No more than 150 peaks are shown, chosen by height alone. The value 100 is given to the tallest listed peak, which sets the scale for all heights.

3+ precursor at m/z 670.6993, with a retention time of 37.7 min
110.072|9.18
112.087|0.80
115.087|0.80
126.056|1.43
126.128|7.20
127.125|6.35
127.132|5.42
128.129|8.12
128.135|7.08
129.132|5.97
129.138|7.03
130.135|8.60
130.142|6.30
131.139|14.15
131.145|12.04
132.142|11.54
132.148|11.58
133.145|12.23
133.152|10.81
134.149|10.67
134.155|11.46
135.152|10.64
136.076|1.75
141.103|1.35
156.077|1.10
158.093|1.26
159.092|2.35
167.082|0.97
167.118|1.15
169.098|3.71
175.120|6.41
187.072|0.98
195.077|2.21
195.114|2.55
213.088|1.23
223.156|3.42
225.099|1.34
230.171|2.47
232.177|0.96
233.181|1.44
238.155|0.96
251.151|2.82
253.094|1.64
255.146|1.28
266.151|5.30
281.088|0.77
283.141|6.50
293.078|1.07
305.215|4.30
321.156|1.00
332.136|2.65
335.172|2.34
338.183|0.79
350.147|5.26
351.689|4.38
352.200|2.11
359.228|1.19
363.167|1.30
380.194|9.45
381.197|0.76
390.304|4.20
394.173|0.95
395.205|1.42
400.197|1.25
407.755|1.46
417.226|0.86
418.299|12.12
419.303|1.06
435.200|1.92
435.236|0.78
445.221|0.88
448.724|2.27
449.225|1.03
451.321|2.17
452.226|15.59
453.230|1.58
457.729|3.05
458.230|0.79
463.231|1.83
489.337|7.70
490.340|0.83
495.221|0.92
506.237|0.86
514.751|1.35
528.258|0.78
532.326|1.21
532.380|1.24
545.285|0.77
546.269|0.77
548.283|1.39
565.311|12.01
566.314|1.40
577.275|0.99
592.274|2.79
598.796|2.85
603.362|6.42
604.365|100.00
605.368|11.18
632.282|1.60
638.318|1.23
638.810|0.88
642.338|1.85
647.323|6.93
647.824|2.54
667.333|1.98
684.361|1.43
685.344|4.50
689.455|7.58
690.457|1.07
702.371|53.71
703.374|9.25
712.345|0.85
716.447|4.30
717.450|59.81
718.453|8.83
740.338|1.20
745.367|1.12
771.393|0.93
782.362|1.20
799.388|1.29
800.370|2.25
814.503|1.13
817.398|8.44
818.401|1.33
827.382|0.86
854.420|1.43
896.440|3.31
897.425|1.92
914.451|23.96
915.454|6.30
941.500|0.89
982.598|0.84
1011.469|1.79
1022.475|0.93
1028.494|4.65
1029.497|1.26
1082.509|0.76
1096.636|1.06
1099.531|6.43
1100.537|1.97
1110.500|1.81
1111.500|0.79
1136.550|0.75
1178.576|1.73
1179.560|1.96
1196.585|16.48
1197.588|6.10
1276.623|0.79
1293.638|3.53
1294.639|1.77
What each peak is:
y1 175.120
y2 338.183
y3 395.205
y4 452.226
y5 565.311
y6 702.371
y6^2+ 351.689
y7 817.398
y8 914.451
y8^2+ 457.729
y9 1028.494
y9^2+ 514.751
y10 1099.531
y11 1196.585
y11^2+ 598.796
y12 1293.638
y12^2+ 647.323
b1 418.299
b2 489.337
b3 604.365
b4 717.450
b5 814.503
b7 982.598
b8 1096.636
y1-NH3 158.093
y2-NH3 321.156
y4-NH3 435.200
y5-NH3 548.283
y6-NH3 685.344
y7-H2O 799.388
y7-NH3 800.370
y7-H2O^2+ 400.197
y8-H2O 896.440
y8-NH3 897.425
y8-H2O^2+ 448.724
y9-NH3 1011.469
y9-NH3^2+ 506.237
y10-NH3 1082.509
y11-H2O 1178.576
y11-NH3 1179.560
y12-NH3 1276.623
y12-H2O^2+ 638.318
y12-NH3^2+ 638.810
a1 390.304
a4 689.455
internal PA-CO 141.103
internal PP-CO 167.118
internal PA 169.098
internal AD 187.072
internal PP 195.114
internal PD 213.088
internal HI-CO 223.156
internal DH-CO 225.099
internal HI 251.151
internal DH 253.094
internal PPA 266.151
internal PAN 283.141
internal PDH 350.147
internal PPAN 380.194
internal PDHI 463.231
internal PANPD 495.221
internal PDHIGG 577.275
internal PPANPD 592.274
internal PANPDH 632.282
imm(H) 110.072
imm(R-NH3) 112.087
imm(Y) 136.076
intact tag 305.215
reporter ion 126.128
reporter ion 127.125
reporter ion 127.132
reporter ion 128.129
reporter ion 128.135
reporter ion 129.132
reporter ion 129.138
reporter ion 130.135
reporter ion 130.142
reporter ion 131.139
reporter ion 131.145
reporter ion 132.142
reporter ion 132.148
reporter ion 133.145
reporter ion 133.152
reporter ion 134.149
reporter ion 134.155
reporter ion 135.152
internal PPAN isotope 381.197
b1 isotope 419.303
y8-H2O^2+ isotope 449.225
y4 isotope 453.230
y8^2+ isotope 458.230
b2 isotope 490.340
y5 isotope 566.314
b3 isotope 605.368
y12^2+ isotope 647.824
a4 isotope 690.457
y6 isotope 703.374
b4 isotope 718.453
y7 isotope 818.401
y8 isotope 915.454
y9 isotope 1029.497
y10 isotope 1100.537
y11 isotope 1197.588
y12 isotope 1294.639
Candidate peptides:
#1 (tmtpro)-IADLPPANPDHIGGYR, 0.99
Modified residues: a TMTpro tag on the N-terminus
Molecular formula: C84[13C]7H141N23[15N]2O26
Monoisotopic mass: 2009.0655 Da
Bonds covered: 15 of 15
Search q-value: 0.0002
Protein match: Electrogenic aspartate/glutamate antiporter SLC25A12, mitochondrial (Slc25a12, Q8BH59)
Residues the ladder does not order: none

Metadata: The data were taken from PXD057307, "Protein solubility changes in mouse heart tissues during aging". The origin of the sample is Mus musculus. Recorded for this sample: material: heart tissue; fraction: 31. Peptides were generated by digestion with trypsin. For these measurements the instrument was Q Exactive HF and fragmentation was done by HCD.